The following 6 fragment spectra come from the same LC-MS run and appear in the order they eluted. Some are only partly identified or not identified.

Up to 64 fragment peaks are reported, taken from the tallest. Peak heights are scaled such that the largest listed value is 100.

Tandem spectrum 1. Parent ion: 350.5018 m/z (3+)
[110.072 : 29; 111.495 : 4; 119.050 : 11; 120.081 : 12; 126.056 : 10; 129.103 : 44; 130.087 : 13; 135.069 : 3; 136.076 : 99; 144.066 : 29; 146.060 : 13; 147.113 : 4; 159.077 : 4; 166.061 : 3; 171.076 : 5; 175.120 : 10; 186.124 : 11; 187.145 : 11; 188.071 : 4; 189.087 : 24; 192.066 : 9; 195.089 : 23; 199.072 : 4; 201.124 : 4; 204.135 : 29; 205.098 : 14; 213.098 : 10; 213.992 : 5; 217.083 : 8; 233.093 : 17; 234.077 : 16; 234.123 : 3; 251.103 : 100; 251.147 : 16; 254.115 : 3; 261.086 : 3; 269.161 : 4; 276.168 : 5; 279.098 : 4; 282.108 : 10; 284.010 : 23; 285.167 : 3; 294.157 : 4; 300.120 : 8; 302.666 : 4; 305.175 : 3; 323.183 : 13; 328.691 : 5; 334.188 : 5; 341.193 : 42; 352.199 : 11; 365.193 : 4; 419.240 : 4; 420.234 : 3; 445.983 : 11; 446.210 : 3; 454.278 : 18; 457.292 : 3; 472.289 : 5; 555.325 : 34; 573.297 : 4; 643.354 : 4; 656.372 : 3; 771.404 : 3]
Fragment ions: 110.072 H immonium; 129.103 y1-H2O; 130.087 y1-NH3; 136.076 Y immonium; 147.113 y1; 186.124 y2-H2O; 189.087 DT-CO internal; 195.089 HG internal; 199.072 DT-H2O internal; 204.135 y2; 217.083 DT internal; 251.103 a2; 261.086 b2-H2O; 269.161 y5-H2O^2; 279.098 b2; 323.183 y3-H2O; 328.691 y6^2; 334.188 TIH-H2O internal; 341.193 y3; 352.199 TIH internal; 454.278 y4; 555.325 y5; 656.372 y6; 771.404 y7
Possible sequences:
#1 N[+0.9840]YDTTIHGK [0.99]
Modified residues: deamidation on N1
Elemental formula: C45H68N12O17
Theoretical neutral mass: 1048.4825 Da
Residues the ladder does not order: N1-Y2

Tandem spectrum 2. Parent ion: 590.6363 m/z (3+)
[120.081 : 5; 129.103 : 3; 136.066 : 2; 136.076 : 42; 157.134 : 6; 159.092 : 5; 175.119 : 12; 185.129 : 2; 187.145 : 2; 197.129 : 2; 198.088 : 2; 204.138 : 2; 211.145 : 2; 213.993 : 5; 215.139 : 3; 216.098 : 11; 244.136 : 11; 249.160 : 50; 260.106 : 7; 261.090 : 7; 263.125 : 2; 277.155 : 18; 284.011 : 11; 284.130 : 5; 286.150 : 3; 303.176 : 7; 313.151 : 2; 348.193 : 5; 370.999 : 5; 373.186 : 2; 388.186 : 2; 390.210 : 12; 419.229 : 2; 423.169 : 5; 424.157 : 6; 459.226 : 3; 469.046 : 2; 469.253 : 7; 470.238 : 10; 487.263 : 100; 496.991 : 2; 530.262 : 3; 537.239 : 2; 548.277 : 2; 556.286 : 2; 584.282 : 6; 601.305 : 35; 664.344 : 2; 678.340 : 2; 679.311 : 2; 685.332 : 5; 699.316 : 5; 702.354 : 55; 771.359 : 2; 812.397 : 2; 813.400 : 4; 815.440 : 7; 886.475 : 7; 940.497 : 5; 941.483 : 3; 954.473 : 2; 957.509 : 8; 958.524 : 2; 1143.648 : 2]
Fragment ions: 136.076 Y immonium; 157.134 IA-CO internal; 175.119 y1; 185.129 IA internal; 187.145 IT-CO internal; 197.129 IT-H2O internal; 198.088 TN-H2O internal; 215.139 IT internal; 216.098 TN internal; 244.136 y4^2; 249.160 a2; 261.090 MQ[+0.9840] internal; 277.155 b2; 286.150 y2-NH3; 303.176 y2; 313.151 TNP internal; 348.193 YIA internal; 373.186 y3-NH3; 390.210 y3; 419.229 YIAA internal; 424.157 MQ[+0.9840]Y internal; 469.253 y4-H2O; 470.238 y4-NH3; 487.263 y4; 537.239 b4; 584.282 y5-NH3; 601.305 y5; 685.332 y6-NH3; 702.354 y6; 815.440 y7; 886.475 y8; 957.509 y9
Possible sequences:
#1 YIMQ[+0.9840]YIAAITNPSQR [0.75]
#2 YIMQYIAAITNPSQR via the M+1 peak [0.25]
A deamidated peptide is hard to tell from a heavier isotope of the unmodified one.

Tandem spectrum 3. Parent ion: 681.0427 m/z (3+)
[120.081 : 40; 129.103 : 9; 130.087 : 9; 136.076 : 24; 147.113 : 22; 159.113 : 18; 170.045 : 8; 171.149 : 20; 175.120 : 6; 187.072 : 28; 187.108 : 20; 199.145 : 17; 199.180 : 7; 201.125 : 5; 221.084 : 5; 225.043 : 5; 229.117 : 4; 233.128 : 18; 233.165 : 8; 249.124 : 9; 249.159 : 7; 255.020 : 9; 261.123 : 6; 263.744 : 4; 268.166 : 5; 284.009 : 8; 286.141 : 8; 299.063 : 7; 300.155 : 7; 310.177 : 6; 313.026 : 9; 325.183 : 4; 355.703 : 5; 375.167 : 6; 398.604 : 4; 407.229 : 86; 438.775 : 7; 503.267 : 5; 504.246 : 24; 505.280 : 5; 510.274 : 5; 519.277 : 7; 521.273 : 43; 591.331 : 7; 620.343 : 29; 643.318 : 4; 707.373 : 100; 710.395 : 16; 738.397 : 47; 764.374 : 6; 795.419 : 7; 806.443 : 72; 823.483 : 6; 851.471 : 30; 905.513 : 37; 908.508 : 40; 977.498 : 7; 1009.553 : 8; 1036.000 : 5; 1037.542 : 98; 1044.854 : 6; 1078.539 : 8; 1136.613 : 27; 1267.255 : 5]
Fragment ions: 120.081 F immonium; 129.103 y1-H2O; 130.087 y1-NH3; 136.076 Y immonium; 147.113 y1; 159.113 VS-CO internal; 171.149 VV-CO internal; 187.072 GE internal; 187.108 VS internal; 199.145 VV internal; 201.125 EV-CO internal; 229.117 EV internal; 233.128 PY-CO internal; 249.124 TF internal; 261.123 PY internal; 286.141 GEV internal; 300.155 IGE internal; 310.177 y2; 375.167 NPY internal; 407.229 y3; 504.246 y4-NH3; 510.274 b9-H2O^2; 519.277 b9^2; 521.273 y4; 591.331 b5; 620.343 y5; 707.373 y6; 738.397 b6; 806.443 y7; 823.483 a7; 851.471 b7; 905.513 y8; 908.508 b8; 1009.553 a9; 1037.542 b9; 1136.613 b10
Possible sequences:
#1 GRIYTFIGEVVVSVNPYK [0.99]
Modified residues: none
Elemental formula: C96H149N23O26
Theoretical neutral mass: 2040.1044 Da
Residues the ladder does not order: G1-T5

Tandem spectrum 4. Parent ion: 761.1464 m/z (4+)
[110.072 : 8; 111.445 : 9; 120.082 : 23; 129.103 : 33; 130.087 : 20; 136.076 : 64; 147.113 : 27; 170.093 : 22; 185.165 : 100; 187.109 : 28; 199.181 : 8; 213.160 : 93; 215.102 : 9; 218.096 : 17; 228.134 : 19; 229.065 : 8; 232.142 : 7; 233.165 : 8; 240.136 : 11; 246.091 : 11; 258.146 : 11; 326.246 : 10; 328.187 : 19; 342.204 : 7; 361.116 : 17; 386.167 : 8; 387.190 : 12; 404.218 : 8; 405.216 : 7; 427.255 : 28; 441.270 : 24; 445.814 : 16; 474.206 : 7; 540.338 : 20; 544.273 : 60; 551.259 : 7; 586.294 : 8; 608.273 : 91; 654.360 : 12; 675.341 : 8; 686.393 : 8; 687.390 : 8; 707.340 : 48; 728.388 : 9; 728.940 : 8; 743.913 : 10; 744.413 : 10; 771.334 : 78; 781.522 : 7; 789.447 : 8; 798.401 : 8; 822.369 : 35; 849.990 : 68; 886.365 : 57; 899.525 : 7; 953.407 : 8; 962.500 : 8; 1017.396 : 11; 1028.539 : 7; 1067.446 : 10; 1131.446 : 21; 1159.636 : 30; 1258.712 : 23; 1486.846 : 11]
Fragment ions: 120.082 F immonium; 129.103 y1-H2O; 130.087 y1-NH3; 136.076 Y immonium; 147.113 y1; 185.165 a2; 187.109 DV-CO internal; 213.160 b2; 215.102 DV internal; 218.096 NM-CO internal; 228.134 IN internal; 246.091 NM internal; 258.146 y2-H2O; 326.246 b3; 328.187 LDV internal; 342.204 LLD internal; 361.116 NMD internal; 386.167 y6^2; 387.190 y3-NH3; 404.218 y3; 427.255 IVDV internal; 441.270 b4; 474.206 INMD internal; 540.338 b5; 544.273 y5-CH4SO; 551.259 y4; 608.273 y5; 686.393 b12^2; 707.340 y6-CH4SO; 771.334 y6; 781.522 b7; 822.369 y7-CH4SO; 849.990 b15^2; 886.365 y7; 899.525 b16^2; 953.407 y8-CH4SO; 1017.396 y8; 1067.446 y9-CH4SO; 1131.446 y9
Possible sequences:
#1 VLLDVKLKAEDFIVDVINMDYGM[+15.9949]QEK [0.99]
Modified residues: oxidation on M23
Elemental formula: C136H221N31O43S2
Theoretical neutral mass: 3040.5501 Da
Residues the ladder does not order: V1-L2, K6-L7, K8-F12, I13-D15, Q24-E25

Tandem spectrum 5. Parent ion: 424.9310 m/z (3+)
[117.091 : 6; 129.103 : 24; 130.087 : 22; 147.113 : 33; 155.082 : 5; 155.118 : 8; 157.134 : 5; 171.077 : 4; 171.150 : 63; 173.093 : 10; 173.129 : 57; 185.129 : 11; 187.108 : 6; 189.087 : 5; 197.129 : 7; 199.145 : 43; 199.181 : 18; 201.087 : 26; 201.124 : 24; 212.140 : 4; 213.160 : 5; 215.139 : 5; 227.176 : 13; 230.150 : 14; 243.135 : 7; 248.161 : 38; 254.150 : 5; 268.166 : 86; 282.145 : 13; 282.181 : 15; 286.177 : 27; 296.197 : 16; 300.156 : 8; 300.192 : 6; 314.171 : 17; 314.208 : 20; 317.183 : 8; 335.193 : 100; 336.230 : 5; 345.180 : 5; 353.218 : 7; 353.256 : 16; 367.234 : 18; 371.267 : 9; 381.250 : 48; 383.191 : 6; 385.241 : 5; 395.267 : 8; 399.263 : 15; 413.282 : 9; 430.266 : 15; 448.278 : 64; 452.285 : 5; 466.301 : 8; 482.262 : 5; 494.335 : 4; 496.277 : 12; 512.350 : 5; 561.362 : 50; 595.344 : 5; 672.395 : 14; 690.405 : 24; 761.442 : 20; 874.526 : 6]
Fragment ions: 129.103 y1-H2O; 130.087 y1-NH3; 147.113 y1; 157.134 IA-CO internal; 171.077 ST-H2O internal; 171.150 a2; 173.093 AE-CO internal; 173.129 SI-CO internal; 185.129 IA internal; 187.108 VS internal; 189.087 ST internal; 199.145 b2; 199.181 II-CO internal; 201.087 AE internal; 201.124 SI internal; 215.139 EL-CO internal; 227.176 II internal; 230.150 y2-H2O; 243.135 EL internal; 248.161 y2; 268.166 b3-H2O; 282.181 VSI-H2O internal; 286.177 b3; 296.197 SII-H2O internal; 300.192 VSI internal; 314.171 IAE internal; 314.208 SII internal; 317.183 y3-H2O; 335.193 y3; 371.267 a4; 381.250 b4-H2O; 399.263 b4; 430.266 y4-H2O; 448.278 y4; 494.335 b5-H2O; 512.350 b5; 561.362 y5; 672.395 y6-H2O; 690.405 y6; 761.442 y7; 874.526 y8
Possible sequences:
#1 VVSIIAELLSTK [0.99]
Modified residues: none
Elemental formula: C58H105N13O18
Theoretical neutral mass: 1271.7701 Da
Residues the ladder does not order: none

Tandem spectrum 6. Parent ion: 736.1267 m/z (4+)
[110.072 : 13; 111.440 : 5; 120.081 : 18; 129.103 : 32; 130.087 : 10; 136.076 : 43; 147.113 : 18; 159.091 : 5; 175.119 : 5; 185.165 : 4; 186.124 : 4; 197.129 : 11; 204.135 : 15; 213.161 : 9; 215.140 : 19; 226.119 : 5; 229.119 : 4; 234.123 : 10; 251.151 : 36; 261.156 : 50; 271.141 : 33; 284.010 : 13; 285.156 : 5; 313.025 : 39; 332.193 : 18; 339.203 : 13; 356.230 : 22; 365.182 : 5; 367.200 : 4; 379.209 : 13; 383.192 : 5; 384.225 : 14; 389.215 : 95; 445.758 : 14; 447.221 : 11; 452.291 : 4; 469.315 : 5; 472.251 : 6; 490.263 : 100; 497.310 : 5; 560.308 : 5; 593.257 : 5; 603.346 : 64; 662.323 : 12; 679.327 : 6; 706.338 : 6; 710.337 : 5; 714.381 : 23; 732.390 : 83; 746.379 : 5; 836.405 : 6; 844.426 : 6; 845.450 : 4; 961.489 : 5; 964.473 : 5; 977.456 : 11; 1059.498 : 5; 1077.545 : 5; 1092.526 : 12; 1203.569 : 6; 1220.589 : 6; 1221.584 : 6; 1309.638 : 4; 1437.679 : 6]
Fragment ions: 120.081 F immonium; 129.103 a2; 130.087 y1-NH3; 136.076 Y immonium; 147.113 y1; 186.124 y2-H2O; 197.129 IT-H2O internal; 204.135 y2; 215.140 IT internal; 229.119 ID internal; 261.156 y3; 271.141 b3; 285.156 GNI internal; 332.193 y4; 356.230 a4; 367.200 b4-NH3; 384.225 b4; 389.215 y5; 447.221 DAFL internal; 469.315 a5; 472.251 y6-H2O; 490.263 y6; 497.310 b5; 603.346 y7; 714.381 y8-H2O; 732.390 y8; 844.426 b8; 1220.589 y12-H2O; 1221.584 y12-H2O+i; 1309.638 y13
Possible sequences:
#1 VGNIIDTMITDAFLKADDYIEITGAGGK [0.99]
Modified residues: none
Elemental formula: C130H209N31O44S
Theoretical neutral mass: 2940.4790 Da
Residues the ladder does not order: V1-N3, D6-M8, I9-K15, A16-I20

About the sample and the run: Origin (species): Homo sapiens. The protease used was trypsin. Which fragmentation method? HCD.